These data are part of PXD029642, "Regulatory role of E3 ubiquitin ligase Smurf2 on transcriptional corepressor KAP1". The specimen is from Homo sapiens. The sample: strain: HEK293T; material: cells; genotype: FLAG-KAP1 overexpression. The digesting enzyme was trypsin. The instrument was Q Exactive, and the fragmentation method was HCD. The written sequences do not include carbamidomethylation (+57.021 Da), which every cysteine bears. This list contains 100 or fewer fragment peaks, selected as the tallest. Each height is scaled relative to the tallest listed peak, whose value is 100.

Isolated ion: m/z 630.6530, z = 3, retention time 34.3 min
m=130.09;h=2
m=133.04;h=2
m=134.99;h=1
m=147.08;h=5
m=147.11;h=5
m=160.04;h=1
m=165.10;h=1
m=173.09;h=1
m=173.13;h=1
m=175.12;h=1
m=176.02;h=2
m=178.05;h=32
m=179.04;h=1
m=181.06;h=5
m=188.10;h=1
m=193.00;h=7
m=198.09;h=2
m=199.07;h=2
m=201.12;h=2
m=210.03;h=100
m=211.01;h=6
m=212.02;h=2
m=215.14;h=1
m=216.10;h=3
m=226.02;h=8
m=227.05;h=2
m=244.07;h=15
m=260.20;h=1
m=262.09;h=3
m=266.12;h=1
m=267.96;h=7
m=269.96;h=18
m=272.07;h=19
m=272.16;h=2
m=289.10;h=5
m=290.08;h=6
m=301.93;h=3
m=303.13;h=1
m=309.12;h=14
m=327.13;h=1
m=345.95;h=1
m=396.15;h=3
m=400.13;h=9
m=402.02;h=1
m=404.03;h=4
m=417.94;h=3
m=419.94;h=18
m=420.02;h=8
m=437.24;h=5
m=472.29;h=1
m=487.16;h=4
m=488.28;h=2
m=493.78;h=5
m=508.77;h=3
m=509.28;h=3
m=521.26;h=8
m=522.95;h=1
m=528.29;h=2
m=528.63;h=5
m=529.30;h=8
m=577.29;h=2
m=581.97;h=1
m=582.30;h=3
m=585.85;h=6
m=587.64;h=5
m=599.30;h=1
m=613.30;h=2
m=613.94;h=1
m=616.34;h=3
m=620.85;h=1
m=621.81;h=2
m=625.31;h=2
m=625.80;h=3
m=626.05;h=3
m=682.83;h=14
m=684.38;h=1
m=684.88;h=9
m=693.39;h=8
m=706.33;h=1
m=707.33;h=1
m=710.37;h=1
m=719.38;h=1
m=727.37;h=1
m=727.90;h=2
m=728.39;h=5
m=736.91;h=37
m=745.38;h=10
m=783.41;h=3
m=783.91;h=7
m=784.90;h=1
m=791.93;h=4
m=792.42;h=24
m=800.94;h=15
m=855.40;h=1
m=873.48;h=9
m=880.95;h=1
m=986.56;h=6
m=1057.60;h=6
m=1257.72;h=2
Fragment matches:
147.11 y1 +K
260.20 y2 +L
488.28 y4 +NN
616.34 y5 +Q
745.38 y6 +E
873.48 y7 +K
437.24 y7 2+
986.56 y8 +L
493.78 y8 2+
1057.60 y9 +A
529.30 y9 2+
585.85 y10 2+ +L
1257.72 y11 +S
693.39 y12 2+ +Q
736.91 y13 2+ +S
800.94 y14 2+ +Q
880.95 y15 2+ +C
587.64 y15 3+
290.08 b2 +EC
130.09 y1-NH3
727.37 y6-H2O
620.85 y11-NH3 2+
684.38 y12-H2O 2+
684.88 y12-NH3 2+
727.90 y13-H2O 2+
728.39 y13-NH3 2+
791.93 y14-H2O 2+
792.42 y14-NH3 2+
272.07 b2-H2O
400.13 b3-H2O
487.16 b4-H2O
262.09 a2
272.16 internal SLA
303.13 internal SQS
133.04 imm C(cam)
Candidate sequences:
  ECQSQSLALKEQNNLK (high)
PTMs: only the fixed ones
Calculated monoisotopic mass: 1888.9313 Da
Precursor error: +3.1 ppm
From protein: Zinc finger protein 8 (ZNF8, P17098)
Position in protein: 142-157
Taxon: Homo sapiens
Measured neutral mass: 1888.937 Da